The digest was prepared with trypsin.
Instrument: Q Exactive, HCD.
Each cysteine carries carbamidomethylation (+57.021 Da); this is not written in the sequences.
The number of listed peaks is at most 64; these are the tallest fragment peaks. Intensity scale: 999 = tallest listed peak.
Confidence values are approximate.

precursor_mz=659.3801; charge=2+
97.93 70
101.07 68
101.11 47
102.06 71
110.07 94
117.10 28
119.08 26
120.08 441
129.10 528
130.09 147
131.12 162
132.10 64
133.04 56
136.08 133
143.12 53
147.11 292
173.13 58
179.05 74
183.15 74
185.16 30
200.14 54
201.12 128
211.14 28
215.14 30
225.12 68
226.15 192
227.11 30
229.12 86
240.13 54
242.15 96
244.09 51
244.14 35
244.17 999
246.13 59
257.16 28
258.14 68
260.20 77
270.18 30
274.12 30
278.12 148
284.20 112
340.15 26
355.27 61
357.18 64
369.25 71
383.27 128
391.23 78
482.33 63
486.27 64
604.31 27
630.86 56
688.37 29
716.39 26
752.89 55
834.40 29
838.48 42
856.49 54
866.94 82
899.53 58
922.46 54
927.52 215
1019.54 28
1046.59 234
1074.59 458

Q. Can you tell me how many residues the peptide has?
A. Residues: 12.

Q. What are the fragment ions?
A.
m/z 147.11: y1
m/z 244.17: y2
m/z 391.23: y3
m/z 244.14: b2
m/z 856.49: b8
m/z 927.52: b9
m/z 1074.59: b10
m/z 129.10: y1-H2O
m/z 130.09: y1-NH3
m/z 226.15: y2-H2O
m/z 227.11: b2-NH3
m/z 838.48: b8-H2O
m/z 899.53: a9
m/z 173.13: int(LS-CO)
m/z 201.12: int(LS)
m/z 284.20: int(GLL)
m/z 101.11: imm(K)
m/z 102.06: imm(E)
m/z 120.08: imm(F)

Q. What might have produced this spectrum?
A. SRIEGLLSAFPK
Confidence: confident, 99%

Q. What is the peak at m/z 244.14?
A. The ion b2 accounts for m/z 244.14: the first 2 residues (SR), charge 1+.

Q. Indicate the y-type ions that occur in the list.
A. y1, y2 and y3.

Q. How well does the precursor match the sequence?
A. The computed m/z is 659.3799; the error is therefore +0.3 ppm.